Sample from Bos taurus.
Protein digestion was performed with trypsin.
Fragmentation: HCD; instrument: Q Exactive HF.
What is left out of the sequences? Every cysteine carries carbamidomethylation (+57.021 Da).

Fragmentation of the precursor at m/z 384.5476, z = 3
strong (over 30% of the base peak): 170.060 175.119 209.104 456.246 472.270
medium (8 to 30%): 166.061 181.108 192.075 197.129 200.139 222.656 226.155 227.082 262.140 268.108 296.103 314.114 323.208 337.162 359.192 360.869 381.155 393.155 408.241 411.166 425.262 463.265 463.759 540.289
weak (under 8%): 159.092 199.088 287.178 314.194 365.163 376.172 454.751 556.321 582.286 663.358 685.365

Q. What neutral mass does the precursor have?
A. Result 1150.621 Da; calc: (m/z − 1.00728) × 3.

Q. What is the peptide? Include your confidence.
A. AHQLEELRR (high)

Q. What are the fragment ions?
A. {"y1": 175.119, "y3++": 222.656, "y4++": 287.178, "y6++": 408.241, "y7++": 472.270, "y8+++": 360.869, "b2": 209.104, "b3": 337.162, "y2-NH3": 314.194, "y4-NH3": 556.321, "y5-NH3": 685.365, "y7-H2O++": 463.265, "y7-NH3++": 463.759, "a2": 181.108}